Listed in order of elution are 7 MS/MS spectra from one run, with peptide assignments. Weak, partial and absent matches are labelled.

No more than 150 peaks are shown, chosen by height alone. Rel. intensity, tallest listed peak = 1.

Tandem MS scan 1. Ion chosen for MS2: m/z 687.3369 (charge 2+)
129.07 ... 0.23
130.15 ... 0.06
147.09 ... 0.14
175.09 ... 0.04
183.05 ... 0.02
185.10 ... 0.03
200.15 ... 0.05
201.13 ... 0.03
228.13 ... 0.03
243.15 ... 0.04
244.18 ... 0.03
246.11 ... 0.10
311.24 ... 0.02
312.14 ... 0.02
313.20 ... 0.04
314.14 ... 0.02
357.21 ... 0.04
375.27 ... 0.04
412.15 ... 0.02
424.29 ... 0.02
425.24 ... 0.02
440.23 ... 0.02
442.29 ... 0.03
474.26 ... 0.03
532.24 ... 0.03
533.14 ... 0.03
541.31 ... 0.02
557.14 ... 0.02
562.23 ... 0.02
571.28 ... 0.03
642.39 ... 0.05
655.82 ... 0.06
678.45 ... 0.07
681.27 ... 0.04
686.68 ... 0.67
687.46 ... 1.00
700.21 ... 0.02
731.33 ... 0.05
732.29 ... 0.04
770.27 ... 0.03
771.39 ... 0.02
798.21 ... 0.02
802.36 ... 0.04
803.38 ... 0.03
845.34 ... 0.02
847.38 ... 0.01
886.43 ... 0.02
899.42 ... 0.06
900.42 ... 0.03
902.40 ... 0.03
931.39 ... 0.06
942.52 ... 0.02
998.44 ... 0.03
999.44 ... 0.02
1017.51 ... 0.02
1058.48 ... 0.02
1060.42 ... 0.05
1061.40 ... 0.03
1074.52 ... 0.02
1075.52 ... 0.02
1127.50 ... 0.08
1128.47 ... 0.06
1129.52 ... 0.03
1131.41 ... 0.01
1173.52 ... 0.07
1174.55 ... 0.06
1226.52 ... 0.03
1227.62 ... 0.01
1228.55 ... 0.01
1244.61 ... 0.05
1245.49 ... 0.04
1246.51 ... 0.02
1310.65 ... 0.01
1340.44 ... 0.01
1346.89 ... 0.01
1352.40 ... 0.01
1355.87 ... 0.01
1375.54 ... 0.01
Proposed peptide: KALEQQM[Oxidation]ESHR via the M+1 peak 99%
Molecular formula: C55H93N19O20S; Explained intensity: 15%; Precursor neutral mass: 1372.659 Da (M+1 peak)
Annotation: y1 at 175.09, b2-NH3 at 183.05, b2 at 200.15, y2 at 312.14, b3 at 313.20, b4-H2O at 424.29, b4 at 442.29, b6-NH3 at 681.27, b7 at 845.34, y7 at 931.39, y8 at 1060.42, y9 at 1173.52, y9 13C at 1174.55, y10-H2O at 1226.52, y10 at 1244.61, y10 13C at 1245.49

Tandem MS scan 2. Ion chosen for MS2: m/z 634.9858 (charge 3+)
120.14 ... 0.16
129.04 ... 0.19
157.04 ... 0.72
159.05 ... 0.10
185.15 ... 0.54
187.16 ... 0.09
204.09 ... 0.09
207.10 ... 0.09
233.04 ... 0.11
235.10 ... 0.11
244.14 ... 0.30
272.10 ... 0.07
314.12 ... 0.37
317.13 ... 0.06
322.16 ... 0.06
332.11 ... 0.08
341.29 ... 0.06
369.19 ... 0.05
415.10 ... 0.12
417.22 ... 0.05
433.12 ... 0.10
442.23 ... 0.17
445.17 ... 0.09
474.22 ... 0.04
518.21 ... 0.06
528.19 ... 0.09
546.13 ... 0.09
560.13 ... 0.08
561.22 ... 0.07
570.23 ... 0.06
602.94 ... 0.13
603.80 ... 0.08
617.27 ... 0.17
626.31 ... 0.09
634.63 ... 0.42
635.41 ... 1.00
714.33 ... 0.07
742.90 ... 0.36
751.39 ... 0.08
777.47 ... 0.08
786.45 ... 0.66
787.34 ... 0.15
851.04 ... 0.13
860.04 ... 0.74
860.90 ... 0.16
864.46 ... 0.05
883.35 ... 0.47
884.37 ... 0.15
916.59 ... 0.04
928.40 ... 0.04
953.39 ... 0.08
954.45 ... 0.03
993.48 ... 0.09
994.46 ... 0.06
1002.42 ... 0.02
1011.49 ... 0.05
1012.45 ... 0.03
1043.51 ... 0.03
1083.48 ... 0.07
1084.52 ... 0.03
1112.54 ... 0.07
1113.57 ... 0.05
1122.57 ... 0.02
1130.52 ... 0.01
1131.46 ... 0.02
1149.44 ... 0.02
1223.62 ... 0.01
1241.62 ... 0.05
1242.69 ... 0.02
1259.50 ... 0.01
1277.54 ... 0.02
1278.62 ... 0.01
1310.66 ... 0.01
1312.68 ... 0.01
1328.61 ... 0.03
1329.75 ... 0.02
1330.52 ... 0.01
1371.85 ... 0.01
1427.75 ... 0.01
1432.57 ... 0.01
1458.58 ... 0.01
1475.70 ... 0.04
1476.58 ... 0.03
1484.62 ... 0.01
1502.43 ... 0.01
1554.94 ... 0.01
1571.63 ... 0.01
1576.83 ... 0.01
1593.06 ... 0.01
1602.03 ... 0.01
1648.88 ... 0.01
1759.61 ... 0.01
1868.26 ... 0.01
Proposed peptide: ALFSGGEETKP[Oxidation]TEQPAPK 55%; alternatively ALFSGGEETKPTEQP[Oxidation]APK 15%
Precursor neutral mass: 1901.936 Da
Annotation (best match): F immonium at 120.14, y1-H2O at 129.04, a2 at 157.04, b2 at 185.15, y4++ at 207.10, y2 at 244.14, b3-H2O at 314.12, b3 at 332.11, y8++ at 442.23, y13++ at 714.33, y14++ at 742.90, y15-H2O++ at 777.47, y15++ at 786.45, y16-H2O++ at 851.04, y16++ at 860.04, y8 at 883.35, y8 13C at 884.37, y17++ at 916.59, y9-H2O at 993.48, y9-H2O 13C at 994.46, b10-H2O at 1002.42, y9 at 1011.49, y9 13C at 1012.45, y10 at 1112.54, y10 13C at 1113.57, y11 at 1241.62, y11 13C at 1242.69, y13 at 1427.75, y14 at 1484.62

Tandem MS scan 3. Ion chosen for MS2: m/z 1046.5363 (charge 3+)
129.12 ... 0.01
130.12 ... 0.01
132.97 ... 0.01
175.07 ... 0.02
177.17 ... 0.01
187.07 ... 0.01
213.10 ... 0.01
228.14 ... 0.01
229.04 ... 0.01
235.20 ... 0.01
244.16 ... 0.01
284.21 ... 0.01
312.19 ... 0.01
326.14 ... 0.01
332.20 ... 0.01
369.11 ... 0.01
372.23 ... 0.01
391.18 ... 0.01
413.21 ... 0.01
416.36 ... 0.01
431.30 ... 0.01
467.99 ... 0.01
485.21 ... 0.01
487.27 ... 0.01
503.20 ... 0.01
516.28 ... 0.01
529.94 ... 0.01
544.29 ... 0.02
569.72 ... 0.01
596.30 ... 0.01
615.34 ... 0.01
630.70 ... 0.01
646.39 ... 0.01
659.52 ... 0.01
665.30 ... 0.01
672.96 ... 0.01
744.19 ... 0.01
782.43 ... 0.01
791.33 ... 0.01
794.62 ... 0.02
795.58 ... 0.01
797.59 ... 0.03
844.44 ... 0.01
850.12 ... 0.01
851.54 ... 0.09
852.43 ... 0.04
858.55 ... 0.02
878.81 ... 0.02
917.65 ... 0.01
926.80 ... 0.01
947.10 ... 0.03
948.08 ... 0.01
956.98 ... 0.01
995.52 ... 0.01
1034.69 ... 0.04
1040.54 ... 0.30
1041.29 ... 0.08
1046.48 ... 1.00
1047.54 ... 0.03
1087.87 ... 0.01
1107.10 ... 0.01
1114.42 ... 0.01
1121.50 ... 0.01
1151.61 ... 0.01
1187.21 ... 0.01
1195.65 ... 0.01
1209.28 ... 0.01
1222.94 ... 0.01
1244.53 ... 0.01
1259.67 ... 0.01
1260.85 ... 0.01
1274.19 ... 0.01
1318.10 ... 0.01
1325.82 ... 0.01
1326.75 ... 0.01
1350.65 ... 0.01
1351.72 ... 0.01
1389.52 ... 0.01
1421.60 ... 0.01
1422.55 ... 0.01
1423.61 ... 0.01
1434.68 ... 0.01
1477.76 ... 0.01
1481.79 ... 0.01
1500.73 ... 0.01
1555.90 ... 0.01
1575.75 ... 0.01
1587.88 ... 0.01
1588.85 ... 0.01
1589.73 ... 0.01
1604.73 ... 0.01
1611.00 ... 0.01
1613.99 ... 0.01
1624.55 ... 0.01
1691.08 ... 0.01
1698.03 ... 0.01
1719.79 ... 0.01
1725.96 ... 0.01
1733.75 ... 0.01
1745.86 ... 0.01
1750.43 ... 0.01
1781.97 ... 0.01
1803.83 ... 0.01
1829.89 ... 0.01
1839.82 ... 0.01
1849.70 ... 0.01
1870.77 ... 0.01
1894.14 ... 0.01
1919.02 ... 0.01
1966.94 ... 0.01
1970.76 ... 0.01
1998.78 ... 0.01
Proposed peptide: QQEVFDLIRDHISQTGMPPTRAEIAQR via the M+1 peak 90%
Molecular formula: C134H218N42O43S; Explained intensity: 24%; Precursor neutral mass: 3136.587 Da (M+1 peak)
Annotation: y1 at 175.07, y4++ at 244.16, y4 at 487.27, y10++ at 569.72, b13-H2O++ at 782.43, b13++ at 791.33, y21+++ at 797.59, y17++ at 947.10, precursor-H2O+++ at 1040.54, y9 at 1041.29, y10-NH3 at 1121.50, y21++ at 1195.65, b10 at 1244.53, b23++ at 1325.82, b12-NH3 at 1477.76, b26++ at 1481.79

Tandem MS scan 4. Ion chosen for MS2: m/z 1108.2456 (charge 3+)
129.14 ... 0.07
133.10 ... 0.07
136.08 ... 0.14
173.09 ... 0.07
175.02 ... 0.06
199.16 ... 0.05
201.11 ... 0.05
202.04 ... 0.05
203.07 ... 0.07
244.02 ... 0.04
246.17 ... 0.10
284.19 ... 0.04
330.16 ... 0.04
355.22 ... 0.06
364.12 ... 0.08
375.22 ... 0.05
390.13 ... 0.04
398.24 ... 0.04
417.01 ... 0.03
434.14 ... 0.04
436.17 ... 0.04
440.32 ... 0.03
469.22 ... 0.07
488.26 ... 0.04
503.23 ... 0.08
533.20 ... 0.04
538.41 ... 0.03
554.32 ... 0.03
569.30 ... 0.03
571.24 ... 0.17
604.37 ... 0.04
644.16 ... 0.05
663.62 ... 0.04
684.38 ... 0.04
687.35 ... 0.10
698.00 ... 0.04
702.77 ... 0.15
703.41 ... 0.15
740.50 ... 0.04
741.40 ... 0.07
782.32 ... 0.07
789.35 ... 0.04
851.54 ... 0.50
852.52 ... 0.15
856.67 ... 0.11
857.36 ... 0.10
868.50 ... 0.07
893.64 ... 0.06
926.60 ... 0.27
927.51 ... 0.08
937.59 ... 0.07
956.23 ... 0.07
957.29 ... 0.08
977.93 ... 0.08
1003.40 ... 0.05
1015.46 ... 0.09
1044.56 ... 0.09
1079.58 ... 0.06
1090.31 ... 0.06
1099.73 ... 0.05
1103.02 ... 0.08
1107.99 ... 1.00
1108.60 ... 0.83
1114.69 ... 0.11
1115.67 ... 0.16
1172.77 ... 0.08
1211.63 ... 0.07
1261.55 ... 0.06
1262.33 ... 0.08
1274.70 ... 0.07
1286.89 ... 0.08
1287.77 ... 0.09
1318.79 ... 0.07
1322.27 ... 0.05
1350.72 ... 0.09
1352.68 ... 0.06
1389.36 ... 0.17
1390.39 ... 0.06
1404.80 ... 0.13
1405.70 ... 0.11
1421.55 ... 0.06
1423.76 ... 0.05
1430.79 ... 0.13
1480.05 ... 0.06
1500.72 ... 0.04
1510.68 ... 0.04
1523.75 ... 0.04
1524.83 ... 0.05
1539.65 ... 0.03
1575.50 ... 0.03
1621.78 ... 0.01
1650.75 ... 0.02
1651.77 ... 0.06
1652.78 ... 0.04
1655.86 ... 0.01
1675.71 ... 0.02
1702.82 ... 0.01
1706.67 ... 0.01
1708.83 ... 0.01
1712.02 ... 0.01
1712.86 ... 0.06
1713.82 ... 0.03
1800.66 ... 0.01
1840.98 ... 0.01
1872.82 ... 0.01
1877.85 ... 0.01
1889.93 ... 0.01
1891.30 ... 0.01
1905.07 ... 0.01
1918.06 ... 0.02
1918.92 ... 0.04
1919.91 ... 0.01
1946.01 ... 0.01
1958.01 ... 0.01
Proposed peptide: SLYVDTAPMRGQIQDIEPEQIHLAIKEAR via the M+1 peak 75%
Precursor neutral mass: 3321.715 Da (M+1 peak)
Annotation: Y immonium at 136.08, a2 at 173.09, y1 at 175.02, b2 at 201.11, y2 at 246.17, b3 at 364.12, y3 at 375.22, y8++ at 469.22, y4 at 503.23, y6 at 687.35, y8 at 937.59, y20++ at 1172.77, b22++ at 1261.55, y22++ at 1286.89, y23++ at 1322.27, y12 at 1404.80, y12 13C at 1405.70, y26++ at 1480.05, b15 at 1675.71, y16 at 1889.93, b17 at 1918.06

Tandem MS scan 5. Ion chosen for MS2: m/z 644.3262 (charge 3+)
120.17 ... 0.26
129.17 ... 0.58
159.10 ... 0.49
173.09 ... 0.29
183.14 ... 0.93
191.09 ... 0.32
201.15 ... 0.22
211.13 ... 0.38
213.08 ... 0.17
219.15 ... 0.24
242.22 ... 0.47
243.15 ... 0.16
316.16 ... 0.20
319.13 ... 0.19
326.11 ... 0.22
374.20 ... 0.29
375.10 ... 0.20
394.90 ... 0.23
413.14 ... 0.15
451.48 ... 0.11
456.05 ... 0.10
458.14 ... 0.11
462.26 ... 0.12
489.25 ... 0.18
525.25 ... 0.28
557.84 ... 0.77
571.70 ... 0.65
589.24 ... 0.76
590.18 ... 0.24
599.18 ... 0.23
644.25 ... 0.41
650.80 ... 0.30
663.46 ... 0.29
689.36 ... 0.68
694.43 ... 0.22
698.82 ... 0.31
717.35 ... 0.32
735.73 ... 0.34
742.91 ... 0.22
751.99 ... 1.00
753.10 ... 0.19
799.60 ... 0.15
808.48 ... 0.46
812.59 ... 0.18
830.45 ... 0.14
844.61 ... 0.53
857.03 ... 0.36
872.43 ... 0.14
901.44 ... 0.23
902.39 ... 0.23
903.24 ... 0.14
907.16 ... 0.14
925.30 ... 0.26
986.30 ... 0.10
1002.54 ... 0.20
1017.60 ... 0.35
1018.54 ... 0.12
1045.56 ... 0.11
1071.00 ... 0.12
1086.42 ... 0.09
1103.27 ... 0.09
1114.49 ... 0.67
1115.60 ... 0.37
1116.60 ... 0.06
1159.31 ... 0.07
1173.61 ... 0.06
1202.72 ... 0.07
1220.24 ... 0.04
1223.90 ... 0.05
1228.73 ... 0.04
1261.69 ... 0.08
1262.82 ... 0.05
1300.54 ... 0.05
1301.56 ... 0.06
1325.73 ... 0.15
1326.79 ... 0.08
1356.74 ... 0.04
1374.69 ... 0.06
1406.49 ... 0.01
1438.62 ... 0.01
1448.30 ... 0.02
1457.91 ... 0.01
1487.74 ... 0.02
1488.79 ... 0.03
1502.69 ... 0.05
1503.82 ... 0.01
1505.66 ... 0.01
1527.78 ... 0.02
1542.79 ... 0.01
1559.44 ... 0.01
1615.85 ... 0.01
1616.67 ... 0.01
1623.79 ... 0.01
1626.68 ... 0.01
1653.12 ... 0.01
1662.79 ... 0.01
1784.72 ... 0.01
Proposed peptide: FAPLN[Deamidated]SWPDNVSLDKAR 90%
Molecular formula: C87H131N23O27; Error: -0.9 ppm; Explained intensity: 45%; Precursor neutral mass: 1929.957 Da
Annotation: F immonium at 120.17, W immonium at 159.10, a2 at 191.09, b2-H2O at 201.15, b2 at 219.15, b3 at 316.16, y3 at 374.20, y7++ at 394.90, y8++ at 451.48, b8++ at 458.14, y4 at 489.25, y10++ at 557.84, y15+++ at 571.70, y11++ at 650.80, y6 at 689.36, y12++ at 694.43, y13-H2O++ at 742.91, y13++ at 751.99, y14-H2O++ at 799.60, y14++ at 808.48, y15++ at 857.03, y9 at 1017.60, y9 13C at 1018.54, y10 at 1114.49, y10 13C at 1115.60, y11 at 1300.54, a12 at 1301.56, y13 at 1502.69, y13 13C at 1503.82, y14 at 1615.85, y14 13C at 1616.67

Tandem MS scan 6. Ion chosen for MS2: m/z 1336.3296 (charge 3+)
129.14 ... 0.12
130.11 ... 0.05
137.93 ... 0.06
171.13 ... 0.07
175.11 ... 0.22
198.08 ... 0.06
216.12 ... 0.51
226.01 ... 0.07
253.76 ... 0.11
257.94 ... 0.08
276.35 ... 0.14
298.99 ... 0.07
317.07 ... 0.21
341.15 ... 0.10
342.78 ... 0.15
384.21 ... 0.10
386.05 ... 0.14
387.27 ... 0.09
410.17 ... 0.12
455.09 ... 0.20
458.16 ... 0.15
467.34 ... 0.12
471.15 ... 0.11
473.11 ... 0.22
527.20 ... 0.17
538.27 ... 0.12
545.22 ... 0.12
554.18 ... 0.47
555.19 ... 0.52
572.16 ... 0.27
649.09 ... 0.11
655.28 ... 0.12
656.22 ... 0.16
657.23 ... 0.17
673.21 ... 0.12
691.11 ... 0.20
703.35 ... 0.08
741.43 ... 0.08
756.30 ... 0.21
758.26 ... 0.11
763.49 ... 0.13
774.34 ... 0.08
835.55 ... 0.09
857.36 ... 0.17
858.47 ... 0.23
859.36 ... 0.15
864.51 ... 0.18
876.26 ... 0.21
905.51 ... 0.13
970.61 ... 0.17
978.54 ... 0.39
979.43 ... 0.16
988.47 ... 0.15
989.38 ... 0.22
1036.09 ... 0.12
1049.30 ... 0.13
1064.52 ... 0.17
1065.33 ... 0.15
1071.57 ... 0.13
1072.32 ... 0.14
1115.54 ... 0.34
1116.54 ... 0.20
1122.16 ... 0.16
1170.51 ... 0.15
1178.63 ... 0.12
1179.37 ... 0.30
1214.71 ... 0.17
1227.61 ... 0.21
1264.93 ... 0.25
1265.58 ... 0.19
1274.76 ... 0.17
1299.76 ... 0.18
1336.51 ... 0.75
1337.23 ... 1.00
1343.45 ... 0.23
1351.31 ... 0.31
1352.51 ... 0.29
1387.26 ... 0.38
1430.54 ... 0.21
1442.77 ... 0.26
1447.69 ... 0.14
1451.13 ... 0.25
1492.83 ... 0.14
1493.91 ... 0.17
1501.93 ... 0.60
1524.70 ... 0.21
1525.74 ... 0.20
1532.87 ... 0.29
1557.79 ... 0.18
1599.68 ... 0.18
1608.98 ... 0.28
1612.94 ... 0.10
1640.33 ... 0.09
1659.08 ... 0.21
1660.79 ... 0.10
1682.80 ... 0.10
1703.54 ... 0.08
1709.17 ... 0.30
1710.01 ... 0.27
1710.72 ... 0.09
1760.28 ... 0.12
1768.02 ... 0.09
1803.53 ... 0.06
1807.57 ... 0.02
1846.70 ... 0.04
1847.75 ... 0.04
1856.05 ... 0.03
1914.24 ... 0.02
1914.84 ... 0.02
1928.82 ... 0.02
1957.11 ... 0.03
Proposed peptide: TNTSSVTTTITQATATANTANTENSPQ[Deamidated]ALHNSQFLLTR 85%
Molecular formula: C166H272N50O65; Error: +3.8 ppm; Explained intensity: 30%; Precursor neutral mass: 4005.967 Da
Annotation: y1 at 175.11, b2-H2O at 198.08, b2 at 216.12, y2 at 276.35, b3 at 317.07, b4-H2O at 386.05, b5-H2O at 473.11, b7-H2O at 673.21, y13++ at 763.49, b8-H2O at 774.34, y7 at 864.51, y8 at 978.54, y8 13C at 979.43, b10-H2O at 988.47, y18++ at 1036.09, y19++ at 1071.57, y9 at 1115.54, y9 13C at 1116.54, y20++ at 1122.16, y21++ at 1179.37, y22++ at 1214.71, y23++ at 1265.58, y11 at 1299.76, y25++ at 1351.31, y27++ at 1451.13, y29++ at 1557.79, y14 at 1612.94, y31++ at 1659.08, y32++ at 1709.17, y16 at 1856.05, y17 at 1957.11

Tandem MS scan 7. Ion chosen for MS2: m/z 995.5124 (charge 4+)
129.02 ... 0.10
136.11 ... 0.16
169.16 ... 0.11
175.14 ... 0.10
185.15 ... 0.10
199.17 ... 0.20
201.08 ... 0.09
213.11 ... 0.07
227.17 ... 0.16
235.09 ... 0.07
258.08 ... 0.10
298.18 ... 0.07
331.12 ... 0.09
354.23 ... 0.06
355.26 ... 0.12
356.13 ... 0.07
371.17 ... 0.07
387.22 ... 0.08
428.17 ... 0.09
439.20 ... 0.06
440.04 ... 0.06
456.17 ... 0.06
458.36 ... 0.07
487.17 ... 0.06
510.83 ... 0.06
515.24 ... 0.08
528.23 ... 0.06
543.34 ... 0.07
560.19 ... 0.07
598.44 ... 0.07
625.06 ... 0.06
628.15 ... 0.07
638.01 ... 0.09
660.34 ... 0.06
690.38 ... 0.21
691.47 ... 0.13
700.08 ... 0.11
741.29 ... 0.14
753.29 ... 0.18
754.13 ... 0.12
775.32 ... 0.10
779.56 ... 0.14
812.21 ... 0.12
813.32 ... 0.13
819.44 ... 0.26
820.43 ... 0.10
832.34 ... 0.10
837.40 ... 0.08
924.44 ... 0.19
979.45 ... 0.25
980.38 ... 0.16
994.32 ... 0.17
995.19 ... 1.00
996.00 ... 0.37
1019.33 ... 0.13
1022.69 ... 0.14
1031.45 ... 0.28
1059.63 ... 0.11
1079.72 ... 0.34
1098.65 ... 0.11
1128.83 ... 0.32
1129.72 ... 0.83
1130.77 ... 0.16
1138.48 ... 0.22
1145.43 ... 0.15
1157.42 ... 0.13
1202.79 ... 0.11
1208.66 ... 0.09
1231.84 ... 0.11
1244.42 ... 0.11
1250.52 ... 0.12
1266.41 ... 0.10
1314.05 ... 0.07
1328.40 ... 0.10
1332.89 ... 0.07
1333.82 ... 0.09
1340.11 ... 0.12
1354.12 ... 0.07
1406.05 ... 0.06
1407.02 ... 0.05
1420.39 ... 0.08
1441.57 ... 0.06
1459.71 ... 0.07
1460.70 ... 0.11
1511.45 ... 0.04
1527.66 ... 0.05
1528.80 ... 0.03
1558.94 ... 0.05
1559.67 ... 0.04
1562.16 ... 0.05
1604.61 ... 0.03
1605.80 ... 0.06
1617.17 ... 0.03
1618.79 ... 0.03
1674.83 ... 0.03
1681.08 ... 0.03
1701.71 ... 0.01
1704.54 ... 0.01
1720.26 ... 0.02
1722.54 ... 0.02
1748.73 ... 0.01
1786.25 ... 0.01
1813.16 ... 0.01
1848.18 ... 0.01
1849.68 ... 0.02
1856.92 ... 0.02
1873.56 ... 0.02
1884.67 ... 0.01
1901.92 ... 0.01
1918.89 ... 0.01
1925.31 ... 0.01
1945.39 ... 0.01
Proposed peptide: LLQESGIPEAKDYAGFPVGGQFLVSENPDVVN[Deamidated]HHLAK via the M+2 peak 85%
Molecular formula: C180H274N46O56; Explained intensity: 29%; Precursor neutral mass: 3978.020 Da (M+2 peak)
Annotation: y1-H2O at 129.02, Y immonium at 136.11, a2 at 199.17, y2-NH3 at 201.08, b2 at 227.17, y3 at 331.12, b3 at 355.26, a5 at 543.34, b6 at 628.15, b7 at 741.29, y7 at 819.44, y19-H2O++ at 1022.69, y19++ at 1031.45, b21++ or y30+++ at 1079.72, y21++ at 1129.72, y23++ at 1231.84, y11 at 1244.42, y26++ at 1406.05, y13 at 1460.70, y14 at 1559.67, y30++ at 1618.79

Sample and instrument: The protease here was trypsin. The peptide ions were fragmented by HCD; the mass spectrometer was Orbitrap Fusion. Fragment masses are of low resolution, good to about 0.5 m/z.